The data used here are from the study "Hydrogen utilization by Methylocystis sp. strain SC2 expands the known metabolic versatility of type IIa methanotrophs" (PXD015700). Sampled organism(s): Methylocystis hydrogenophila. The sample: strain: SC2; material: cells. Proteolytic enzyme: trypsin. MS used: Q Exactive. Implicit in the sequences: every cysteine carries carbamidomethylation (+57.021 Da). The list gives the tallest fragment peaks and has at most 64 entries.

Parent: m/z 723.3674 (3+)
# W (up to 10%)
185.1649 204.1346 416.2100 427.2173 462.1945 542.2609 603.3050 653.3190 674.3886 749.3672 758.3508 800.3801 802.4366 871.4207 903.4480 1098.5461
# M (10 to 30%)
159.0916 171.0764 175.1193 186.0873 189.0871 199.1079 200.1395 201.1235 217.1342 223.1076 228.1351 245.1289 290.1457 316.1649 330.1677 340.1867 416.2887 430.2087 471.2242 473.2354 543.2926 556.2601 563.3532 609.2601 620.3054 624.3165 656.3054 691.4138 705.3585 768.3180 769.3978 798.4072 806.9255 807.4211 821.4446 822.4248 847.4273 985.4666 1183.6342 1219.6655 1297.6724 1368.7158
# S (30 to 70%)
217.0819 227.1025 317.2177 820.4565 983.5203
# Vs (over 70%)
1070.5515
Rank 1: TDLPEPFANLSYEQFVGIK (0.99)
Mods: none
Chemical formula: C101H150N22O31
Monoisotopic mass: 2167.0837 Da
Precursor mass error: -1.6 ppm
Backbone bonds with an ion: 15 of 18
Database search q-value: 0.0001
Neutral mass: 2167.080 Da
Residues whose order the peaks leave open: T1-D2, G17-K19
Fragment assignments:
int. AN	186.0873
a2	189.0871
int. PE-CO	199.1079
int. NL-CO	200.1395
int. LS	201.1235
b2	217.0819
int. PF-CO	217.1342
int. PE	227.1025
int. NL	228.1351
int. PF	245.1289
int. PFA	316.1649
y3	317.2177
b3	330.1677
int. LPE	340.1867
y4	416.2887
b4	427.2173
int. PFAN	430.2087
int. PEPF	471.2242
int. PEPFA	542.2609
int. PFANL	543.2926
b5	556.2601
y5	563.3532
b6	653.3190
int. PEPFAN	656.3054
y6-NH3	674.3886
y6	691.4138
y14-NH3++	798.4072
b7	800.3801
y7-H2O	802.4366
y14++	806.9255
y14++ isotope	807.4211
y7	820.4565
b8	871.4207
y8	983.5203
b9	985.4666
y9	1070.5515
b10	1098.5461
y10	1183.6342
y11	1297.6724
y12	1368.7158